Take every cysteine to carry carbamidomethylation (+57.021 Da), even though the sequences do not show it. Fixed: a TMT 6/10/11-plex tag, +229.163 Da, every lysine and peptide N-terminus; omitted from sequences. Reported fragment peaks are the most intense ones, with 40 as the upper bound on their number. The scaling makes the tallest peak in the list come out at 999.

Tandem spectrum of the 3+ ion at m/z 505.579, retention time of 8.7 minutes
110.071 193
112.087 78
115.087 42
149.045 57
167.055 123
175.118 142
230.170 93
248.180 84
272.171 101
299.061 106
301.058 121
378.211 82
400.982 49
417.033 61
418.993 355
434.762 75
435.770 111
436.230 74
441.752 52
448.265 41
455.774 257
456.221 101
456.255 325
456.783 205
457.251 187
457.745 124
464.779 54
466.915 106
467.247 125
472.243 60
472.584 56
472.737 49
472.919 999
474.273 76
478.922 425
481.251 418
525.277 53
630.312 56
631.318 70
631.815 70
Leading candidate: HMTRHS[Phospho]PPSR - 90%
Mods: phosphorylation on S6; Chemical formula: C57[13C]4H101N21[15N]O19PS; Calculated monoisotopic mass: 1513.7176 Da; Matched intensity: 41%; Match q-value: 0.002; Taxon: Danio rerio; Measured neutral mass: 1513.715 Da; Residues whose order the peaks leave open: H1-R4, H5-S6, P7-S9
Ions assigned:
immonium H 110.07
immonium R-NH3 112.09
y1 175.12
tag ion 230.17
b4 2+ 378.21
y4 456.26
precursor-H3PO4 3+ 472.92
b6-H3PO4 2+ 481.25
y5-H3PO4 525.28

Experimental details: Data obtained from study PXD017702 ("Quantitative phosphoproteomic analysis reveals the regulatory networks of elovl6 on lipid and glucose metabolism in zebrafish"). The sample originates from Danio rerio. Experimental condition: material: liver; extract: IMAC phosphopeptide enrichment; tmt mix: wild type and elovl6 knockout livers. The protease used was trypsin. Mass spectrometer: Q Exactive Plus. Fragmentation method: HCD.